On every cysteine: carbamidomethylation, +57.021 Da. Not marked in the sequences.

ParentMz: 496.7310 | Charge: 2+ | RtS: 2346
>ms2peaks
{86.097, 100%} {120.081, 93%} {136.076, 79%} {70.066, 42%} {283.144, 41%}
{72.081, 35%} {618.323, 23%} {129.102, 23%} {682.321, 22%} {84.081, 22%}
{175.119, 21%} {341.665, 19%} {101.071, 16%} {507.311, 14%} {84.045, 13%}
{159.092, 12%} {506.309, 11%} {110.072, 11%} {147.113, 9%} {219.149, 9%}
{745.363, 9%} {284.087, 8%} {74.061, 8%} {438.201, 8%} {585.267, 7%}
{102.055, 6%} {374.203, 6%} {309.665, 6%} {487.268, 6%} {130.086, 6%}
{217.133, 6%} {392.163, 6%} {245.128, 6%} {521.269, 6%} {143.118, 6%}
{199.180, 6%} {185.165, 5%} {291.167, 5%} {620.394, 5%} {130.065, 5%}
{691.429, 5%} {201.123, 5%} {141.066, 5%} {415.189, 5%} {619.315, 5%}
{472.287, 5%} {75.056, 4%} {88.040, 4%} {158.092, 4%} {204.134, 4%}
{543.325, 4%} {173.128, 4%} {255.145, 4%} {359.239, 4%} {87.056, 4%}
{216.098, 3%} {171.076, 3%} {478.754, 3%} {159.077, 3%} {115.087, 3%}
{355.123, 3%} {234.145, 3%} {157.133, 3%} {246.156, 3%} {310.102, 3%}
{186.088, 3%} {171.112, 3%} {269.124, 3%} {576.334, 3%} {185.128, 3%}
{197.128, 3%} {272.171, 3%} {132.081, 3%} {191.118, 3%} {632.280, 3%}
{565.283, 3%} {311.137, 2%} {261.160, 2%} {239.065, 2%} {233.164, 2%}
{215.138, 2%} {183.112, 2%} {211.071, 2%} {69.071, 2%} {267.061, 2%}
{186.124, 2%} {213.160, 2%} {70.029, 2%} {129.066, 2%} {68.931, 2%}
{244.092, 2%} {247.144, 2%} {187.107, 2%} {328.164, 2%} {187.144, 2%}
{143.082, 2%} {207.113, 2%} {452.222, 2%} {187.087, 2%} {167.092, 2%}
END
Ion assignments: 147.11 y1 +K; 204.13 y2 +G; 291.17 y3 +S; 438.20 y4 +M[+15.9949]; 585.27 y5 +F; 682.32 y6 +P; 341.67 y6^2; 311.14 b2 +FY; 129.10 y1-H2O; 130.09 y1-NH3; 186.12 y2-H2O; 187.11 y2-NH3; 374.20 y4-CH4SO; 521.27 y5-CH4SO; 618.32 y6-CH4SO; 309.67 y6-CH4SO^2; 283.14 a2; 392.16 internal-PFM[+15.9949]; 70.07 P immonium; 84.08 K-NH3 immonium; 120.08 F immonium; 136.08 Y immonium
Possible sequences:
* FYPFM[+15.9949]SGK (0.99)
Molecular formula: C48H65N9O12S | Precursor error: +0.1 ppm | Explained intensity: 47% | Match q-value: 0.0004 | Measured neutral mass: 991.447 Da | Order not fixed by the main ion series: F1-Y2

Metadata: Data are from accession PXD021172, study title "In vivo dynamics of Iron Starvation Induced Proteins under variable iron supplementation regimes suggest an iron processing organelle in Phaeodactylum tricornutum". The origin of the sample is Phaeodactylum tricornutum. The sample: material: cells. The proteins had been digested by trypsin. Analysis was carried out on Q Exactive Plus.